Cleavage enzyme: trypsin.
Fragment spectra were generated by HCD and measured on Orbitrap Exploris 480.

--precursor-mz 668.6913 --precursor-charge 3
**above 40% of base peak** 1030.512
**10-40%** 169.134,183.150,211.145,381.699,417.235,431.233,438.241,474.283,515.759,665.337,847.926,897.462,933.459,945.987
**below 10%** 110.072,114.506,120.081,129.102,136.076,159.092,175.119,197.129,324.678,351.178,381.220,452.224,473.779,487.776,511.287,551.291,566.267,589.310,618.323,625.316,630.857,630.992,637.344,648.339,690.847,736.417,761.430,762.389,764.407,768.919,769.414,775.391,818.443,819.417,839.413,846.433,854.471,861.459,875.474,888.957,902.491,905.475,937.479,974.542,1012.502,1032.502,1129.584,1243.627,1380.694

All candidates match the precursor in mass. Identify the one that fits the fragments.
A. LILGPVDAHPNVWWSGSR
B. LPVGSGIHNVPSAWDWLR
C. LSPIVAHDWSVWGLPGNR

Answer: B
Totals of matched b and y ions: 2 for A, 24 for B and 3 for C.

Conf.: very high
Annotation: imm. H at 110.072; imm. W at 159.092; int. PV-CO at 169.134; y1 at 175.119; a2 at 183.150; int. PV at 197.129; b2 at 211.145; int. HNV at 351.178; b8++ at 381.220; b9++ at 438.241; y3 at 474.283; b10++ at 487.776; b6 at 511.287; y8++ at 515.759; y4 at 589.310; y17+++ at 630.992; y11++ at 690.847; b8 at 761.430; y5 at 775.391; y14++ at 819.417; y15-NH3++ at 839.413; y6 at 846.433; y15++ at 847.926; b9 at 875.474; y16++ at 897.462; y7 at 933.459; y17-NH3++ at 937.479; y17++ at 945.987; b10 at 974.542; y8-H2O at 1012.502; y8 at 1030.512; y9 at 1129.584; y10 at 1243.627; y11 at 1380.694